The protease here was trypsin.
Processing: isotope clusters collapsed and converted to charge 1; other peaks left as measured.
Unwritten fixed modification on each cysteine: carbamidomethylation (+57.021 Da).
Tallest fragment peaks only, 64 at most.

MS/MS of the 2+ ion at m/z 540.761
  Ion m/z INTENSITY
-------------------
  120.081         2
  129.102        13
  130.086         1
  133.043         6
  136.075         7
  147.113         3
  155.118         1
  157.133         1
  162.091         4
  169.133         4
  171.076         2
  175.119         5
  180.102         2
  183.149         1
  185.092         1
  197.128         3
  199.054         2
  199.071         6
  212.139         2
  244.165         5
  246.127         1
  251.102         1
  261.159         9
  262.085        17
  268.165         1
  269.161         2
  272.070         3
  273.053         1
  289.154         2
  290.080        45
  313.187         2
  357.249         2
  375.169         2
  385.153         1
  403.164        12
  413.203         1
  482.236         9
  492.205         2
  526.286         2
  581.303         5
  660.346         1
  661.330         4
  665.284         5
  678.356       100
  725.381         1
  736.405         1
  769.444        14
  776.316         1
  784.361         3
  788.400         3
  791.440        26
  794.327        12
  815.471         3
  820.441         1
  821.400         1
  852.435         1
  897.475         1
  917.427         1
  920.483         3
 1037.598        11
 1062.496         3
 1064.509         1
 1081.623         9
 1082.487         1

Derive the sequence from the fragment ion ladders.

Precursor m/z 540.761, charge 2+, neutral mass 1079.507 Da.

The y series is read from the C-terminus and starts from water plus a proton (19.018):
y1 175.119: +156.101 = R
y? 482.236: +307.117 = possibly C(+57.02) + F (order not shown)
y? 581.303: +99.067 = V
y? 678.356: +97.053 = P
y? 791.440: +113.084 = L/I
y? 920.483: +129.043 = E
Whole peptide (MH+) minus the last y ion: 160.03 = C(+57.02)

b-ion ladder, read starting at the N-terminus, from a single proton (1.007):
b2 290.080: +289.073 = possibly C(+57.02) + E (order not shown)
b3 403.164: +113.084 = L/I

Result: CELPV[307.117]R, incomplete where a mass is shown. Mass does not tell L from I, so L stands for either.

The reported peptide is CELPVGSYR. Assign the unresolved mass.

307.117: GSY, 307.117 by calculation
The whole peptide comes to 1079.507 Da, against 1079.507 measured.

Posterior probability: 0.99
Marked peaks: a1+ at 133.043 | imm(Y) at 136.075 | PV-CO internal at 169.133 | y1+ at 175.119 | PV internal at 197.128 | SY internal at 251.102 | a2+ at 262.085 | b2-H2O+ at 272.070 | b2+ at 290.080 | a3+ at 375.169 | b3-H2O+ at 385.153 | b3+ at 403.164 | y4+ at 482.236 | y5+ at 581.303 | y6-H2O+ at 660.346 | y6-NH3+ at 661.330 | y6+ at 678.356 | y7+ at 791.440 | y8+ at 920.483